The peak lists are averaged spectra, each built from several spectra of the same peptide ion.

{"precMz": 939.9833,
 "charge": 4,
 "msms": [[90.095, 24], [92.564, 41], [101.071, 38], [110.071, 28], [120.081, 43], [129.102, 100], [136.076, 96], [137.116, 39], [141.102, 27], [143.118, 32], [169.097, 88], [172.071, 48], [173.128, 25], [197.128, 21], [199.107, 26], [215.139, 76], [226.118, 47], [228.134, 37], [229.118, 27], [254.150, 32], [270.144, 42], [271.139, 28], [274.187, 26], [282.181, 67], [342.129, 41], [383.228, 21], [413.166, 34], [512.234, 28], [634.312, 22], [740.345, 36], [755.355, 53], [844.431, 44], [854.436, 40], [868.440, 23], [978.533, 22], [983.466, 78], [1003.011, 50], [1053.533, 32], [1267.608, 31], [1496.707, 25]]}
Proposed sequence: DKPEDAVLDVQGIATVTPAIVQACTQDKQANFKDK - possible
Ion assignments: 978.53 y8, 1496.71 y13, 1003.01 y18(2+), 1053.53 y19(2+), 755.36 b7, 868.44 b8, 983.47 b9, 1267.61 b12, 634.31 b12(2+), 129.10 y1-H2O, 740.35 y13-NH3(2+), 226.12 b2-H2O, 270.14 internal TPA, 282.18 internal PAI, 342.13 internal PED, 383.23 internal TPAI, 413.17 internal PEDA, 512.23 internal PEDAV, 101.07 imm Q, 120.08 imm F

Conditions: In terms of species, the sample is from Escherichia coli. Which fragmentation method? HCD.